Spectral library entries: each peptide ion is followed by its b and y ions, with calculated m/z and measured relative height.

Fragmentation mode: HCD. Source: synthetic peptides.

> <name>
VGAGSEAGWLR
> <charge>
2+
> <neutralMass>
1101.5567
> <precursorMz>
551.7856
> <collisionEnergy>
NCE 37
m/z (Th);I;annotation
157.0972;75.0;b2
175.1190;27.0;y1
228.1343;10.0;b3
285.1557;3.0;b4
288.2030;13.0;y2
474.2823;9.0;y3
531.3038;53.0;y4
602.3409;85.0;y5
731.3835;39.0;y6
818.4155;37.0;y7
875.4370;88.0;y8
928.4523;2.0;b10
946.4741;37.0;y9
1003.4955;100.0;y10
//

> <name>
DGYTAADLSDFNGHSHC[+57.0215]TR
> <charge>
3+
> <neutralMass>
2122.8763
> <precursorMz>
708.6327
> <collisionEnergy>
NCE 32
m/z (Th);I;annotation
175.1190;20.0;y1
336.1190;28.0;b3
436.1973;18.0;y3
437.1667;20.0;b4
484.7094;6.0;y8 2+
508.2038;6.0;b5
558.2436;19.0;y9 2+
573.2562;24.0;y4
579.2409;5.0;b6
615.7571;18.0;y10 2+
659.2731;53.0;y11 2+
660.2882;44.0;y5
715.8151;57.0;y12 2+
773.3286;49.0;y13 2+
797.3471;18.0;y6
808.8472;100.0;y14 2+
844.3657;58.0;y15 2+
844.8504;63.0;b16 2+
854.3686;26.0;y7
894.8895;70.0;y16 2+
968.4115;22.0;y8
1115.4800;16.0;y9
1230.5068;6.0;y10
1317.5389;8.0;y11
//

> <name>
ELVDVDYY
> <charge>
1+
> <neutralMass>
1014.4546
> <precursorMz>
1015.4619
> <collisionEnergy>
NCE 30
m/z (Th);I;annotation
243.1339;100.0;b2
342.2024;33.0;b3
345.1445;24.0;y2
457.2293;88.0;b4
556.2977;14.0;b5
671.3246;14.0;b6
//

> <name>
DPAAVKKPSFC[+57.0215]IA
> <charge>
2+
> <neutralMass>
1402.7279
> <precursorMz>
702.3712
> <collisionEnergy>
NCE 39
m/z (Th);I;annotation
203.1390;8.0;y2
213.0870;60.0;b2
284.1241;100.0;b3
355.1612;61.0;b4
363.1697;5.0;y3
454.2296;11.0;b5
510.2381;1.0;y4
644.8577;1.0;y12 2+
694.3229;15.0;y6
710.4196;2.0;b7
822.4178;9.0;y7
950.5128;7.0;y8
1049.5812;4.0;y9
1120.6183;3.0;y10
1191.6554;1.0;y11
//

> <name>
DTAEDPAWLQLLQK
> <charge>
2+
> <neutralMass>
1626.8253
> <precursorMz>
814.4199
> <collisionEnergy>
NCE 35
m/z (Th);I;annotation
147.1128;79.2;y1
217.0819;56.9;b2
275.1714;23.6;y2
288.1190;18.1;b3
388.2554;33.3;y3
417.1616;20.8;b4
501.3395;40.3;y4
532.1885;18.1;b5
548.8293;19.4;y9 2+
629.3981;40.3;y5
742.4822;77.8;y6
928.5615;43.1;y7
999.5986;15.3;y8
1096.6514;100.0;y9
1211.6783;13.9;y10
//

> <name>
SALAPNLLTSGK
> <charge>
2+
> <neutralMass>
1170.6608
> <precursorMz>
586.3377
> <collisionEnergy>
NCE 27
m/z (Th);I;annotation
159.0764;12.0;b2
272.1605;54.0;b3
291.1663;2.0;y3
343.1976;17.0;b4
392.2140;5.0;y4
415.2425;38.0;y8 2+
450.7611;8.0;y9 2+
505.2980;3.0;y5
507.3031;2.0;y10 2+
618.3821;2.0;y6
732.4250;3.0;y7
829.4778;100.0;y8
900.5149;30.0;y9
1013.5990;10.0;y10
//

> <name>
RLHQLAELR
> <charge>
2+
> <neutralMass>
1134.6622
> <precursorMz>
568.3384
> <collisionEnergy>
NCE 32
m/z (Th);I;annotation
175.1190;34.0;y1
268.1586;2.0;b4 2+
270.1924;3.0;b2
288.2030;100.0;y2
324.7007;4.0;b5 2+
360.2192;6.0;b6 2+
407.2514;5.0;b3
424.7405;16.0;b7 2+
433.7458;9.0;y7 2+
481.2825;4.0;b8 2+
488.2827;4.0;y4
490.2878;6.0;y8 2+
535.3099;6.0;b4
601.3668;5.0;y5
648.3940;5.0;b5
719.4311;8.0;b6
729.4254;10.0;y6
848.4737;69.0;b7
866.4843;13.0;y7
961.5578;12.0;b8
979.5684;15.0;y8
//

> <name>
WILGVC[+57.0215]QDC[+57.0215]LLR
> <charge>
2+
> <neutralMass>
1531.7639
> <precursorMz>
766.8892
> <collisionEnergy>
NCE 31
m/z (Th);I;annotation
175.1190;11.0;y1
288.2030;5.0;y2
300.1707;45.0;b2
401.2871;3.0;y3
413.2547;2.0;b3
470.2762;4.0;b4
482.7206;14.0;y7 2+
532.2548;4.0;y8 2+
561.3177;16.0;y4
569.3446;2.0;b5
617.3076;19.0;y10 2+
676.3447;13.0;y5
804.4033;21.0;y6
964.4339;77.0;y7
1063.5023;20.0;y8
1120.5238;97.0;y9
1233.6078;100.0;y10
1346.6919;8.0;y11
//

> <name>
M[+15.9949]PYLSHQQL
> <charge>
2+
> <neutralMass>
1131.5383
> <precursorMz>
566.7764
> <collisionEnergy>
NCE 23
m/z (Th);I;annotation
132.1019;7.1;y1
245.0954;17.9;b2
260.1605;17.9;y2
388.2191;10.7;y3
408.1588;14.3;b3
437.1998;17.9;b7 2+
444.7323;7.1;y7 2+
493.2587;14.3;y8 2+
501.2291;100.0;b8 2+
521.2429;10.7;b4
525.2780;3.6;y4
608.2748;3.6;b5
612.3100;28.6;y5
725.3940;21.4;y6
745.3338;10.7;b6
873.3923;21.4;b7
888.4574;25.0;y7
985.5101;14.3;y8
//

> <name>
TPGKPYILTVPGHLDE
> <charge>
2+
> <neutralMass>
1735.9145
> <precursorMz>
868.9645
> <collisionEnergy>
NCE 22
m/z (Th);I;annotation
148.0604;4.5;y1
199.1077;6.8;b2
384.2242;47.7;b4
513.2303;4.5;y4
644.3402;2.3;b6
667.3046;100.0;y6
681.3824;18.2;b13 2+
737.9245;31.8;b14 2+
757.4243;9.1;b7
766.3730;11.4;y7
769.9143;29.5;y14 2+
795.4379;25.0;b15 2+
818.4407;4.5;y15 2+
867.4207;4.5;y8
870.5084;6.8;b8
971.5560;6.8;b9
980.5048;11.4;y9
1070.6245;63.6;b10
1353.7048;47.7;y12
//